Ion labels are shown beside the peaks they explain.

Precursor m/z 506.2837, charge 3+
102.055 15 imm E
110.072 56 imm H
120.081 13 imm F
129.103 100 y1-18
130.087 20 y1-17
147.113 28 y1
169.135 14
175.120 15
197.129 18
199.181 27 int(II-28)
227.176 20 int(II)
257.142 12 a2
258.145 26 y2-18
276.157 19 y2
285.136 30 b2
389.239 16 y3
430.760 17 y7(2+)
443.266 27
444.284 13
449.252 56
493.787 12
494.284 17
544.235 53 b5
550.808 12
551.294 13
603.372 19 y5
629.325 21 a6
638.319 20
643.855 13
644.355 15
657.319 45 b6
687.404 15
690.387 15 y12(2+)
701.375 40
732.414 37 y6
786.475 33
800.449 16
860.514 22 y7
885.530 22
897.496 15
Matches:
#1 HFGMAIKETIIEK 99%
Elemental formula: C69H113N17O19S | Error: +11.4 ppm | Intensity explained: 61% | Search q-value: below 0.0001 | Species: Methanococcus maripaludis | Residues whose order the peaks leave open: G3-A5, T9-I10

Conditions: The study covers Nitratidesulfovibrio vulgaris str. Hildenborough and Methanococcus maripaludis S2. Sample conditions: material: whole cells; medium: CCMA medium, anaerobic, 37 °C; time: stationary phase. For digestion, trypsin was used. Data were collected with HCD fragmentation on Orbitrap Exploris 480.